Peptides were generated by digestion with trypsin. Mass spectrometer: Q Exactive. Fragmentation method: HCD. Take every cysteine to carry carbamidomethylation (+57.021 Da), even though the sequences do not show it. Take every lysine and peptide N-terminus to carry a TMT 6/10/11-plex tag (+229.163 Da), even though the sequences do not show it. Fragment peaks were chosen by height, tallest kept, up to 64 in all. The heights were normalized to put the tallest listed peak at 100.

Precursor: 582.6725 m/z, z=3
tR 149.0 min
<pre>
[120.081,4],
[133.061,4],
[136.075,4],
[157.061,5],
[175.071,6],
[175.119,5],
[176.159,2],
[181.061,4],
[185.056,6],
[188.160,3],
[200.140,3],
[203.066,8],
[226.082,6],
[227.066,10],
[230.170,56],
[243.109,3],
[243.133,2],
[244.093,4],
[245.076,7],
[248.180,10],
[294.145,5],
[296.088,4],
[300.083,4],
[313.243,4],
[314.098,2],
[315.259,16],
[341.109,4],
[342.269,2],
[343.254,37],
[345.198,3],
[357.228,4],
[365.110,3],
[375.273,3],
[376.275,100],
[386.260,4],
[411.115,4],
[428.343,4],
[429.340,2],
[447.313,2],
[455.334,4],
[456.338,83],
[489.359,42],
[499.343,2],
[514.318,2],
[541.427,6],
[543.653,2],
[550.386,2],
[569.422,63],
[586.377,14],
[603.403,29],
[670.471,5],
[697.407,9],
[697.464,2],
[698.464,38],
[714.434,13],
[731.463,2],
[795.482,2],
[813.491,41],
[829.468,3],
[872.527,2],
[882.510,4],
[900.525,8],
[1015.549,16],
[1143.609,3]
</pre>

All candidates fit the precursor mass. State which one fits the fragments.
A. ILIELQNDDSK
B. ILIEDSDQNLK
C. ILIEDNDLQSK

B
Tally of matched b and y ions: 5 for A, 12 for B and 6 for C.

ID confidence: 99%
Marked peaks: [(175.07, "int. DS-CO"), (185.06, "int. DS-H2O"), (203.07, "int. DS"), (227.07, "int. ED-H2O"), (230.17, "intact tag"), (243.11, "int. QN"), (243.13, "int. IE"), (244.09, "int. DQ"), (245.08, "int. ED"), (315.26, "a1"), (343.25, "b1"), (376.28, "y1"), (428.34, "a2"), (456.34, "b2"), (489.36, "y2"), (541.43, "a3"), (569.42, "b3"), (586.38, "y3-NH3"), (603.40, "y3"), (670.47, "a4"), (698.46, "b4"), (714.43, "y4-NH3"), (731.46, "y4"), (795.48, "b5-H2O"), (813.49, "b5"), (829.47, "y5-NH3"), (872.53, "a6"), (882.51, "b6-H2O"), (900.53, "b6"), (1015.55, "b7"), (1143.61, "b8")]